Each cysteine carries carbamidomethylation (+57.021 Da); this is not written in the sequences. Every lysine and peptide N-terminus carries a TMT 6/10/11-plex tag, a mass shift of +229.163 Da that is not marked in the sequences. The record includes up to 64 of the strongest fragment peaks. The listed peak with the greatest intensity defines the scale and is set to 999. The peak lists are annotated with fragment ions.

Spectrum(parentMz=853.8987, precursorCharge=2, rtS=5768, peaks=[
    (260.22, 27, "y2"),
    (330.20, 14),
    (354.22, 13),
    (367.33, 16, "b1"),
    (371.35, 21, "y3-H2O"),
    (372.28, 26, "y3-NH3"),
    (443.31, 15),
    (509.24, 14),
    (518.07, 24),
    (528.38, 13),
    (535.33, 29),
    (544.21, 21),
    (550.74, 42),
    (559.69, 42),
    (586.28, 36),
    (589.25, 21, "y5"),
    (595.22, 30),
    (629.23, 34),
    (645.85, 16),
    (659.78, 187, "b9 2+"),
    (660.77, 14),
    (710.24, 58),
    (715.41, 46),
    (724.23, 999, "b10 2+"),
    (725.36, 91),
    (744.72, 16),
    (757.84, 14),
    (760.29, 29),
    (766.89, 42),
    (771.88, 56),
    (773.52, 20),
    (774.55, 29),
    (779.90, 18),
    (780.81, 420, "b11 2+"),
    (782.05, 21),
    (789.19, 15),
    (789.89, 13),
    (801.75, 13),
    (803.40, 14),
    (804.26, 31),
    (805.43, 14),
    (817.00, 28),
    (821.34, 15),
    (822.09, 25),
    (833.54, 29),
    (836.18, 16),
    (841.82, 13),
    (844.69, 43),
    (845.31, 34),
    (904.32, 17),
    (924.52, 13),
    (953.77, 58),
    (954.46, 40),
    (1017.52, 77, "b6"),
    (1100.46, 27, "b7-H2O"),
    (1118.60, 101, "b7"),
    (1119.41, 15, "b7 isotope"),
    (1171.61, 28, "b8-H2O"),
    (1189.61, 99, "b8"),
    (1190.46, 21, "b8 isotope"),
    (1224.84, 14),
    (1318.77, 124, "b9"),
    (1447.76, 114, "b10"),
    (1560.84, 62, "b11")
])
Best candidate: HFDCDLTAEELQ
Probability correct: 0.99
PTMs: only the fixed ones | Elemental formula: C70[13C]4H112N17[15N]O26S | Mass error: +0.5 ppm | Explained intensity: 66% | Cleavages seen: 7 of 11 | Specificity: one end was not made by the enzyme

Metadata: The sample was sourced from Paratrimastix pyriformis. Sample conditions: material: cells; tmt channels: differential centrifugation subcellular fractions (LOPIT). Proteins were cut into peptides with trypsin. Instrument used: Orbitrap Fusion. Fragmentation used: CID. MS2 resolution: low (0.5 m/z tolerance).